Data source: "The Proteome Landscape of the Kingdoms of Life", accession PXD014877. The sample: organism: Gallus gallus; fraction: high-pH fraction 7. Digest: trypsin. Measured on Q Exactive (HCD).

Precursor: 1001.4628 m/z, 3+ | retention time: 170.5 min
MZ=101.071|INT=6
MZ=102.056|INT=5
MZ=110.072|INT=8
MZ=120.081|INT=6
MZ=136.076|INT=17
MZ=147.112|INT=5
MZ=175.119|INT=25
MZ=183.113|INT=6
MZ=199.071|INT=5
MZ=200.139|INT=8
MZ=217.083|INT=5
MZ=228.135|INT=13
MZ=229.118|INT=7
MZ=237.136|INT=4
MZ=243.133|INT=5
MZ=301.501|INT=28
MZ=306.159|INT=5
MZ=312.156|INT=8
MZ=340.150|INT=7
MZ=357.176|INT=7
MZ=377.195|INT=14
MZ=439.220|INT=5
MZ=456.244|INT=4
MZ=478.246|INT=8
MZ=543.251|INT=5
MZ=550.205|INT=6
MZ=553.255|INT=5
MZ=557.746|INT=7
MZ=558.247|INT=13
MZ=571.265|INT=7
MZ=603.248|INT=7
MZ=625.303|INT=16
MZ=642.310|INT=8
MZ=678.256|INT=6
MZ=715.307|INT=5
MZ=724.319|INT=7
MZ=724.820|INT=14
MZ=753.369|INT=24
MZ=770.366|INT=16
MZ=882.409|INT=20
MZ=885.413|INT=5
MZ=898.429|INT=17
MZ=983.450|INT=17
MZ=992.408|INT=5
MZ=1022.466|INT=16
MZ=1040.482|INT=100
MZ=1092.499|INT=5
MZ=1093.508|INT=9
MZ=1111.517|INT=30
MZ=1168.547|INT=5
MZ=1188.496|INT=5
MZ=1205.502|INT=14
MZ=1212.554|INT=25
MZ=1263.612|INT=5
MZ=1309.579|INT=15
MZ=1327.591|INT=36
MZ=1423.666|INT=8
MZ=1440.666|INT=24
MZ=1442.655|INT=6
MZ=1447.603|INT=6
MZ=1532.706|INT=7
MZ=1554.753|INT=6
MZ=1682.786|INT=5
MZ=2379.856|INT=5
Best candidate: QVEVDSNQC(cam)M(ox)LEILDTAGTEQFTAMR
Confidence: highly likely
Monoisotopic mass: 3001.3467 Da
Share of listed intensity explained: 65%
Bond coverage: 18 of 25
Protein: Ras-related protein rapA (rapA, P18613)
Location: 45-70
Precursor neutral mass: 3001.367 Da
Assigned peaks:
y9: 1040.482
y12: 1327.591
y10: 1111.517
y1: 175.119
y11: 1212.554
y6: 753.369
y13: 1440.666
y7: 882.409
y8: 983.450
y5: 625.303
y9-H2O: 1022.466
y12-H2O: 1309.579
y3: 377.195
b2: 228.135
y10-H2O: 1093.508
y4: 478.246
y13-NH3: 1423.666
a2: 200.139
b3: 357.176
int. VE: 229.118
b5: 571.265
b3-NH3: 340.150
a1: 101.071
F immonium: 120.081
int. LE: 243.133
y2: 306.159
b5-H2O: 553.255
y15: 1682.786
int. DT-H2O: 199.071
int. DT: 217.083
b4-NH3: 439.220
E immonium: 102.056
b4: 456.244